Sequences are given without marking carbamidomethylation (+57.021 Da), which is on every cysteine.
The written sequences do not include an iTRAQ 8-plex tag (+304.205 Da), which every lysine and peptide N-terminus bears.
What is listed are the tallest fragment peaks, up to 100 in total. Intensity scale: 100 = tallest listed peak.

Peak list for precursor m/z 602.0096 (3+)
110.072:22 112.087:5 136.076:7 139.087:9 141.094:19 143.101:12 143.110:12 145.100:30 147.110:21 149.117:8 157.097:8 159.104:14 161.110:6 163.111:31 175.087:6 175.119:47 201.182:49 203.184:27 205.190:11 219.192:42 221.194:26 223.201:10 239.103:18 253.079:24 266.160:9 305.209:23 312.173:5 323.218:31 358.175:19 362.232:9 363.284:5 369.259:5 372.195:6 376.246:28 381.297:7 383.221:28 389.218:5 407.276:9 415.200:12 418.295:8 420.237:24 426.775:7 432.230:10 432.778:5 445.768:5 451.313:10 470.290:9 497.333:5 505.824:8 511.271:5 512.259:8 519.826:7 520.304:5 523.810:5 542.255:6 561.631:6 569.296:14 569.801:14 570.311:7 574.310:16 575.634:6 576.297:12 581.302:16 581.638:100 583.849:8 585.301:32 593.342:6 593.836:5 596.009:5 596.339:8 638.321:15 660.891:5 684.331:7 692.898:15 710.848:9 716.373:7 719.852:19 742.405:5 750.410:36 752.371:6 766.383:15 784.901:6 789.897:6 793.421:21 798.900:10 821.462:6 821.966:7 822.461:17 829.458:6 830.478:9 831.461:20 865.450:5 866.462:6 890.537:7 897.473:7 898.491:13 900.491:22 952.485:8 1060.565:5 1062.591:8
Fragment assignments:
112.087: Imm-R-NH3
136.076: Imm-Y
175.119: y1
420.237: b1
426.775: b2++
470.290: b3++
519.826: b4++
583.849: b5++
596.009: p-H2O+++
596.339: p-NH3+++
638.321: y5
660.891: b7-H2O++
692.898: y9++
766.383: y6
865.450: y7
952.485: y8
Peptide: DKSVQATYQR
Confidence: 0.90
Next best: n/a
Modifications: only the fixed ones
Theoretical neutral mass: 1803.0100 Da
Precursor error: -1.7 ppm
Intensity explained: 14%
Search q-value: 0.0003
Precursor neutral mass: 1803.007 Da
Order not fixed by the main ion series: A6-Q9

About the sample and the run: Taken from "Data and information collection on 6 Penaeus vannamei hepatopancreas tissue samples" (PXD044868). The specimen is from Penaeus vannamei. The digest was prepared with trypsin. Acquisition was done on Q Exactive HF.